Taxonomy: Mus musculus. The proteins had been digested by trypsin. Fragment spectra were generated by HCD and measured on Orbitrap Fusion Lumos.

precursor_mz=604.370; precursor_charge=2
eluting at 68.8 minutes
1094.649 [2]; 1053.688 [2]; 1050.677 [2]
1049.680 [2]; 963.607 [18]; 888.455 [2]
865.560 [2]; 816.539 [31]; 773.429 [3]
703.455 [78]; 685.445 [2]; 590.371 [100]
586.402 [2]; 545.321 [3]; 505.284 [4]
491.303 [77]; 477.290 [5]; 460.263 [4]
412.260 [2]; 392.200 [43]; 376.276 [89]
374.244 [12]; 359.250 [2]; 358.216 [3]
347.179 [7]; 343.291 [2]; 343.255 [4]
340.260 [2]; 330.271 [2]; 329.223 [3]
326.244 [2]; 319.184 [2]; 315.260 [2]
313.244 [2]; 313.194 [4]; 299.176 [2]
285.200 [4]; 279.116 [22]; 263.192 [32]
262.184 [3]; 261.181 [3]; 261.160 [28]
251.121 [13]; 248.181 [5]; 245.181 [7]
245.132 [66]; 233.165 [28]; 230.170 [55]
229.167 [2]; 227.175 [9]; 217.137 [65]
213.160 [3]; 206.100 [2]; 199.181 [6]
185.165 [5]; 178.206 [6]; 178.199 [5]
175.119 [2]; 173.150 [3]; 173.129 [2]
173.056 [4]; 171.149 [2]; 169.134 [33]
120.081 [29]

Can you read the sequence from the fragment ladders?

Precursor m/z = 604.370, charge = 2+, neutral mass = 1206.725 Da.

Series: y; read from: C-terminus; start: water plus a proton (19.018):
y1 376.276: +357.258 = K(+229.16)
y2 491.303: +115.027 = D
y3 590.371: +99.068 = V
y4 703.455: +113.084 = L/I
y5 816.539: +113.084 = L/I
y6 963.607: +147.068 = F
y7 1094.649: +131.042 = M
Delta (MH+ - last y): 113.08 = L/I

b series read N-terminus first; origin at a proton (1.007):
b2 245.132: +244.125 = perhaps F + P, or L/I + M (order unknown)
b3 392.200: +147.068 = F
b4 505.284: +113.084 = L/I

The spectrum is assigned to IMFLLVDK(tmt), calculated mass 1206.725 Da. Note that the steps do not separate L from I.

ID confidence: high
What each peak is: 120.081 [Imm-F] | 185.165 [internal LV-CO] | 199.181 [internal LL-CO] | 213.160 [internal LV] | 217.137 [a2] | 227.175 [internal LL] | 230.170 [tag ion] | 233.165 [internal FL-CO] | 245.132 [b2] | 251.121 [internal MF-CO] | 261.160 [internal FL] | 279.116 [internal MF] | 326.244 [internal LLV] | 359.250 [y1-NH3] | 374.244 [internal FLL] | 376.276 [y1] | 392.200 [b3] | 477.290 [a4] | 491.303 [y2] | 505.284 [b4] | 590.371 [y3] | 685.445 [y4-H2O] | 703.455 [y4] | 816.539 [y5] | 963.607 [y6] | 1094.649 [y7]